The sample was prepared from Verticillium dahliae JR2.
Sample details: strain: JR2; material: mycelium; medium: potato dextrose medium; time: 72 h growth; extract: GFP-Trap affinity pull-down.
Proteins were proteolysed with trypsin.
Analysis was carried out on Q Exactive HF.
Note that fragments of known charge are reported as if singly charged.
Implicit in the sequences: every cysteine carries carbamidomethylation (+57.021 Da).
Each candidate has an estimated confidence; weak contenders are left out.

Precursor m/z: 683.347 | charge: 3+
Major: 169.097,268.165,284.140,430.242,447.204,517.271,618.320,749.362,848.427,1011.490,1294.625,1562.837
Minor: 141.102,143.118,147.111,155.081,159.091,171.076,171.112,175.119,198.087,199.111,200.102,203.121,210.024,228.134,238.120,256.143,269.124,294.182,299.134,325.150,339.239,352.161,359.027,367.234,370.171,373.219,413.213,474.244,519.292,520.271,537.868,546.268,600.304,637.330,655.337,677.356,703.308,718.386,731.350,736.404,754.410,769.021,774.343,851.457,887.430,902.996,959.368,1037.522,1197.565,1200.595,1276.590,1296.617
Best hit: AGASTPAVVPWYVMTSGPTR (0.99)
Modifications: none; Explained intensity: 84%; Cleavages seen: 12 of 19; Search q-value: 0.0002; Protein match: UDP-N-acetylglucosamine diphosphorylase (BJF96_g807, A0A2J8F5S4); Residues: 178-197; Taxon: Verticillium dahliae; Measured neutral mass: 2047.019 Da; Residues whose order the peaks leave open: A1-A3, S4-V8, P18-T19
Matched peaks: 749.362: y7; 618.320: y6; 1294.625: y11; 848.427: y8; 1011.490: y9; 517.271: y5; 268.165: int PAV; 284.140: int PW; 430.242: y4; 447.204: int PWY; 169.097: int PA; 143.118: int AV-CO; 367.234: int PAVV; 373.219: y3; 256.143: int PW-CO; 175.119: y1; 1037.522: b11; 171.112: int AV; 1197.565: y10; 655.337: b8; 155.081: int GP; 736.404: b9-H2O; 200.102: b3; 159.091: imm. W; 413.213: y4-NH3; 754.410: b9; 637.330: b8-H2O; 546.268: int VPWY; 1276.590: y11-H2O; 851.457: b10; 141.102: int PA-CO; 370.171: b5-H2O; 731.350: y7-H2O; 600.304: y6-H2O; 1200.595: b12; 269.124: b4-H2O